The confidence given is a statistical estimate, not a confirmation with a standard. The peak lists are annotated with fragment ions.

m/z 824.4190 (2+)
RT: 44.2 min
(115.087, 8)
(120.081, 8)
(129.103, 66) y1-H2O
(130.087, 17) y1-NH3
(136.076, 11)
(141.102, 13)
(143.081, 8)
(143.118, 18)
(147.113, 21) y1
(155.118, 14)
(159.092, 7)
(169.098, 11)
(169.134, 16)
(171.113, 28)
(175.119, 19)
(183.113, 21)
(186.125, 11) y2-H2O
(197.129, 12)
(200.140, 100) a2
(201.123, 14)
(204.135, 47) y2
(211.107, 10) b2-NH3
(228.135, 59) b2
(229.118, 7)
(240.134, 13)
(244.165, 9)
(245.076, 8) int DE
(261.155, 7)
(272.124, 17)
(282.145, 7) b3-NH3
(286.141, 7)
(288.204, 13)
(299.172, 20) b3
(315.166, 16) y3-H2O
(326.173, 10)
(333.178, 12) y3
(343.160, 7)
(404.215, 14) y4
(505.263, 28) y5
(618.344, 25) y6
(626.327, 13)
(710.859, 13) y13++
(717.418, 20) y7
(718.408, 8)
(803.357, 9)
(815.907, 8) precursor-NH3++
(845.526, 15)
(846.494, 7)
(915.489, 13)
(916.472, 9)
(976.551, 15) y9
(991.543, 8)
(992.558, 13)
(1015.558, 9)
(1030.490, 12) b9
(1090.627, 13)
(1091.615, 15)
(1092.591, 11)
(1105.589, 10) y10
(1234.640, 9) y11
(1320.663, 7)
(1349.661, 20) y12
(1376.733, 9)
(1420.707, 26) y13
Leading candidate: NLADEEMKVITAEGK
Estimated confidence: very high, 99%
Chemical formula: C69H118N18O26S
Monoisotopic mass: 1646.8185 Da
Explained intensity: 57%
Observed mass: 1646.823 Da
Order not fixed by the main ion series: N1-L2, M7-K8

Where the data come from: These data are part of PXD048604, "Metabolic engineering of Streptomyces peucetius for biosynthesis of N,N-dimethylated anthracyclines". organism=Streptomyces peucetius subsp. caesius. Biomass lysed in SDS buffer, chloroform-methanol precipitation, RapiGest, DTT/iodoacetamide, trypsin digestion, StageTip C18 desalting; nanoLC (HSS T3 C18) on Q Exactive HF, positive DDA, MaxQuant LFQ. Peptides were produced with trypsin as the protease. The fragmentation method was HCD, and the measurements were made on Q Exactive HF.